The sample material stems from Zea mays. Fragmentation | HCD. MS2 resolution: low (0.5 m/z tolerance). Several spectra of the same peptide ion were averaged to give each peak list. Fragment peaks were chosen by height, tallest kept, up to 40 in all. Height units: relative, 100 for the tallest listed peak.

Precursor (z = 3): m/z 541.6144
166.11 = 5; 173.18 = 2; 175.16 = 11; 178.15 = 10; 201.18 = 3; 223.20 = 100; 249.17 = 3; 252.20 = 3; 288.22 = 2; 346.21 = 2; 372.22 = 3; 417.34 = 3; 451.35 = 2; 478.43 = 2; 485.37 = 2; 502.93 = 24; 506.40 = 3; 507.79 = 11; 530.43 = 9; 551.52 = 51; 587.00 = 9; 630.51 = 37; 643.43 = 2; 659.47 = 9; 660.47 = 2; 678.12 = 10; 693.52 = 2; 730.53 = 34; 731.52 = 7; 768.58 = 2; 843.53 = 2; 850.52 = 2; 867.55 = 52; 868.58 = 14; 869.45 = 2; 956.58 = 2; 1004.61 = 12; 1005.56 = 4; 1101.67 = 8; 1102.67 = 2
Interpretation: SYLSAPHHAELIER
Posterior probability: 99%
Modifications: none; Elemental formula: C72H111N21O22; Calculated mass: 1621.8213 Da; Intensity explained: 86%
Peak identities:
175.16 y1+
417.34 y3+
530.43 y4+
659.47 y5+
730.53 y6+
867.55 y7+
1004.61 y8+
502.93 y8++
1101.67 y9+
551.52 y9++
587.00 y10++
630.51 y11++
451.35 b4+
678.12 y12-H2O++
223.20 a2+
731.52 y6+ iso1
868.58 y7+ iso1
1005.56 y8+ iso1
1102.67 y9+ iso1